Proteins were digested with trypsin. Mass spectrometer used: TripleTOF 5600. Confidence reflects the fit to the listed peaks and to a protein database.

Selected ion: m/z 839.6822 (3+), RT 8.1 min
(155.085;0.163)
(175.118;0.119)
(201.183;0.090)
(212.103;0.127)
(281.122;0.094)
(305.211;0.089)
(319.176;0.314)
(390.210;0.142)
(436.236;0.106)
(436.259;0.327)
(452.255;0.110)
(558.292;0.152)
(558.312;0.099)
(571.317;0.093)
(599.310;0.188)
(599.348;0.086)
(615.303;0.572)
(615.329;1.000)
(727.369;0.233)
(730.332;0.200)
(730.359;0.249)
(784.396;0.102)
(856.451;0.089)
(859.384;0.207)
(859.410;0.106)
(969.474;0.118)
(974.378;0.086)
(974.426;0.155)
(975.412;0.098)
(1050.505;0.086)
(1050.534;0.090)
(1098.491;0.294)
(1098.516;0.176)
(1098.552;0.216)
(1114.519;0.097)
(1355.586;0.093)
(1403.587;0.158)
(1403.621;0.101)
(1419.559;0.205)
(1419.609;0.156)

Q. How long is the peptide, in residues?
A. 23 amino acid residues.

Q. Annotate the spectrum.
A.
mz,ion
175.12,y1 +R
319.18,y3 +GS
390.21,y4 +A
558.29,y6 +PA
615.33,y7 +G
730.36,y8 +D
859.38,y9 +E
974.43,y10 +D
1419.56,y15
436.26,b1 +[+304.2054]-M
599.31,b2 +Y
727.37,b3 +Q
784.40,b4 +G
969.47,b7 +AGG
1098.52,b8 +E
1355.59,y15-CH4SO
571.32,a2
212.10,PGG internal
305.21,cleaved tag

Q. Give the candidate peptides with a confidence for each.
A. [+304.2054]-MYQGAGGEPGGSM[+15.9949]DEDGPAAGSR (0.95)

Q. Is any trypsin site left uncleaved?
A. No, none.

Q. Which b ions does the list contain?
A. b1, b2, b3, b4, b7 and b8.

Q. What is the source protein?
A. Heat shock cognate 70 kDa protein (Ahy_A03g016754, A0A445E487), residues 443 to 465.

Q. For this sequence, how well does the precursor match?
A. The deviation from the calculated m/z of 839.7023 is -23.9 ppm.